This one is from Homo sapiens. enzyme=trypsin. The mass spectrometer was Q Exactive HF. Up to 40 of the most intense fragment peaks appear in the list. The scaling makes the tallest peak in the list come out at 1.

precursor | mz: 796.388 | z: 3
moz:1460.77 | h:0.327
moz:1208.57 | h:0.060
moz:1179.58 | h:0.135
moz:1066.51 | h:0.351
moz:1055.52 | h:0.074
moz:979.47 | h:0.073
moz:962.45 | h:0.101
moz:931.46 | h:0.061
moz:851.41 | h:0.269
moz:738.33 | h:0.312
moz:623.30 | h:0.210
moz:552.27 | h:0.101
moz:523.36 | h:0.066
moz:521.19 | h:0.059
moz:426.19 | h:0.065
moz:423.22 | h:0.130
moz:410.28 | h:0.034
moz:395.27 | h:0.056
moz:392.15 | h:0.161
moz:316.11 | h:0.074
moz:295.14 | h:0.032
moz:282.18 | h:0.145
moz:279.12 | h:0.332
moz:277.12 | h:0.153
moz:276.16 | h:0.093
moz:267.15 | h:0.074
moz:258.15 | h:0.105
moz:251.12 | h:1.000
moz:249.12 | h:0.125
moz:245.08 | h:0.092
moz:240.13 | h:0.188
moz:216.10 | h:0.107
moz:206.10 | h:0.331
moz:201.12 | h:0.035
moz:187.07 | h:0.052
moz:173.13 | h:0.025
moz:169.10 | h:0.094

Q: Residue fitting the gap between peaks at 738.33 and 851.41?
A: Observed difference: 113.08. Matching residue: leucine or isoleucine (L/I). Residue mass: 113.08.

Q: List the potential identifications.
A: MFFEDEKPALLSQIDAEFEK
Assignment confidence: 0.99

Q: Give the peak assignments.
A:
m/z 251.12: a2
m/z 1066.51: y9
m/z 279.12: b2
m/z 1460.77: y13
m/z 738.33: y6
m/z 851.41: y7
m/z 623.30: y5
m/z 392.15: int(FED)
m/z 277.12: int(FE)
m/z 282.18: int(PAL)
m/z 1179.58: y10
m/z 423.22: y3
m/z 249.12: int(FE-28)
m/z 216.10: int(SQ)
m/z 258.15: y2-18
m/z 552.27: y4
m/z 962.45: y8-17
m/z 169.10: int(PA)
m/z 276.16: y2
m/z 245.08: int(ED)
m/z 267.15: int(FF-28)
m/z 316.11: int(DAE)
m/z 979.47: y8
m/z 426.19: b3
m/z 1208.57: b10
m/z 521.19: int(FEDE)
m/z 395.27: int(PALL)
m/z 187.07: int(DA)
m/z 201.12: int(LS)
m/z 410.28: int(KPAL)
m/z 295.14: int(FF)
m/z 173.13: int(LS-28)

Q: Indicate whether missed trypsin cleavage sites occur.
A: None present.

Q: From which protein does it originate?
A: Cytoskeleton-associated protein 5 (CKAP5, Q14008), residues 792 to 811.

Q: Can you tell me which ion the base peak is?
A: m/z 251.12 is identified as a2, representing the first 2 residues (MF), charge 1+, minus CO.